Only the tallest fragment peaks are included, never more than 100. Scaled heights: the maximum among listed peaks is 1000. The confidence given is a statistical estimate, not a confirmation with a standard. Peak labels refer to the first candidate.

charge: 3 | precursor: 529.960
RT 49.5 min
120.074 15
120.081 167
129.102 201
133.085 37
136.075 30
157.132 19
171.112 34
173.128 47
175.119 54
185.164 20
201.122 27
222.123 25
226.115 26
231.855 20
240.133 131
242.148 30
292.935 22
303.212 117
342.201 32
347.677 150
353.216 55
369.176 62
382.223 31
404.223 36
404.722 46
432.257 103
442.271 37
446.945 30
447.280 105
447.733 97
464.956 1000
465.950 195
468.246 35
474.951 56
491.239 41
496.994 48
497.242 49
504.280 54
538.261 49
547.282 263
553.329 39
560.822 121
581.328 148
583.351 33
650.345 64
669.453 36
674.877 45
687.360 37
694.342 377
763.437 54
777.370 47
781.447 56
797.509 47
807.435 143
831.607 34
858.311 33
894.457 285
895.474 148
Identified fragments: 175.119 y1 +R | 303.212 y2 +K | 432.257 y3 +E | 547.282 y4 +D | 694.342 y5 +F | 347.677 y5 2+ | 807.435 y6 +L | 404.223 y6 2+ | 894.457 y7 +S | 447.733 y7 2+ | 504.280 y8 2+ +L | 560.822 y9 2+ +L | 674.877 y11 2+ +EV | 240.133 b2 +[Gln->pyro-Glu]-QK | 369.176 b3 +E | 468.246 b4 +V | 581.328 b5 +L | 781.447 b7 +LS | 222.123 b2-H2O | 226.115 b4-NH3 2+ | 763.437 b7-H2O | 382.223 b7-H2O 2+ | 173.128 int(LS-CO) | 201.122 int(LS) | 342.201 int(EVL) | 120.081 F immonium
Peptide call: [Gln->pyro-Glu]-QKEVLLSLFDEKR
How sure: 0.99
Mods: cyclisation to pyroglutamate on the N-terminus
Calculated monoisotopic mass: 1586.8668 Da
Explained intensity: 50%
Bond coverage: 11 of 12
From protein: Tryptophan 2,3-dioxygenase (TDO2, P48775)
Protein positions: 260-272
Organism: Homo sapiens

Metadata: The sample was taken from Homo sapiens. Proteins were cut into peptides with trypsin. Fragmentation type: HCD.